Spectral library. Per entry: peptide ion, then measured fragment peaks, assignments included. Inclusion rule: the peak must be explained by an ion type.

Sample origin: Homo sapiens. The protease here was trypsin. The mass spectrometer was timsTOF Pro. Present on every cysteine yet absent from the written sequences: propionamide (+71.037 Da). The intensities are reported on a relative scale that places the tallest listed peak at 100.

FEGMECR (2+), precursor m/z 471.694
249.125:8 = a2
277.118:5 = b2
332.134:1 = y2-NH3
334.142:3 = b3
349.167:13 = y2
389.159:1 = y6-H2O++
435.141:3 = int. MEC
447.156:3 = int. EGME
460.199:3 = y3-H2O
478.211:10 = y3
592.227:1 = y4-NH3
609.246:6 = y4
649.237:3 = y5-NH3
666.271:100 = y5
777.301:11 = y6-H2O
795.313:50 = y6
Posterior probability: 99%

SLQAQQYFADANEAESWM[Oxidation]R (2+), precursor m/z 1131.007
322.156:20 = y2
328.163:10 = int. QAQ
400.220:38 = b4
491.227:20 = int. AQQY
508.233:12 = y3
510.268:23 = b5-H2O
528.274:24 = b5
595.266:100 = y4
656.329:26 = b6
724.304:15 = y5
795.344:24 = y6
819.395:45 = b7
924.380:17 = y7
949.433:11 = b8-NH3
966.469:58 = b8
966.917:10 = y16++
1037.510:25 = b9
1109.466:19 = y9
1122.491:78 = parent-NH3++
1152.521:25 = b10
1224.491:13 = y10
1295.527:20 = y11
1442.591:14 = y12
1605.641:13 = y13
Posterior probability: 98%